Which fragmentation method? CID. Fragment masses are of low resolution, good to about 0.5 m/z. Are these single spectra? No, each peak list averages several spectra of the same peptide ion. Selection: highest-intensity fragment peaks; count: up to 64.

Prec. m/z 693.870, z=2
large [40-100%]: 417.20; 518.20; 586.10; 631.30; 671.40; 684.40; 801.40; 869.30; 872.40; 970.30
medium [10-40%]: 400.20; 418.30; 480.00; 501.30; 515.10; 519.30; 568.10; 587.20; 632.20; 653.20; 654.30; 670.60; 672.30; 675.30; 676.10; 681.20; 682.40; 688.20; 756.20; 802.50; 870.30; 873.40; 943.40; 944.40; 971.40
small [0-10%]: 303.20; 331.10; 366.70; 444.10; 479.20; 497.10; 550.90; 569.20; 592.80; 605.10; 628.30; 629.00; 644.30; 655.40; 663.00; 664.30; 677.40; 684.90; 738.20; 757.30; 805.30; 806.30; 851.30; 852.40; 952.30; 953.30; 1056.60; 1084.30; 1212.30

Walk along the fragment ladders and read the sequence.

Neutral precursor mass: 1385.725 Da, from m/z 693.870 at charge 2+.

y-ion ladder, read starting at the C-terminus, from H2O plus a proton (19.018):
y? 417.20: +398.18 = a gap, left open
y? 518.20: +101.00 = T
y? 631.30: +113.10 = L/I
y? 688.20: +56.90 = G
y? 801.40: +113.20 = L/I
y? 872.40: +71.00 = A
y? 943.40: +71.00 = A
y? 1056.60: +113.20 = L/I
What is left from the last y ion to MH+: 330.13 = a gap, left open

Take a proton (1.007) as the start and read the b series from the N-terminus:
b? 331.10: +330.09 = a gap, left open
b? 444.10: +113.00 = L/I
b? 515.10: +71.00 = A
b? 586.10: +71.00 = A
b? 756.20: +170.10 = a gap (could be A + V, or G + L/I, in either order)
b? 869.30: +113.10 = L/I
b? 970.30: +101.00 = T
b? 1084.30: +114.00 = N
b? 1212.30: +128.00 = K/Q
The whole peptide (MH+ - H2O) lies 156.42 above the last b ion, matching R

From these steps alone: (330.09 Da)LAALGLTN(K/Q)R. Read L as L or I.

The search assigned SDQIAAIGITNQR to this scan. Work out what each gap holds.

Gap 330.09 -> SDQ (330.118)
The peptide's calculated mass is 1385.726 Da.

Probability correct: 99%
Identified fragments:
417.20  y3
518.20  y4
631.30  y5
688.20  y6
801.40  y7
872.40  y8
943.40  y9
1056.60  y10
592.80  y11++
331.10  b3
444.10  b4
515.10  b5
586.10  b6
756.20  b8
869.30  b9
970.30  b10
1084.30  b11
1212.30  b12
497.10  b5-H2O
568.10  b6-H2O
681.20  b7-H2O
738.20  b8-H2O
851.30  b9-H2O
952.30  b10-H2O
684.40  precursor-H2O++
418.30  y3 M+1
519.30  y4 M+1
569.20  b6-H2O M+1
587.20  b6 M+1
632.20  y5 M+1
757.30  b8 M+1
802.50  y7 M+1
870.30  b9 M+1
873.40  y8 M+1
944.40  y9 M+1
971.40  b10 M+1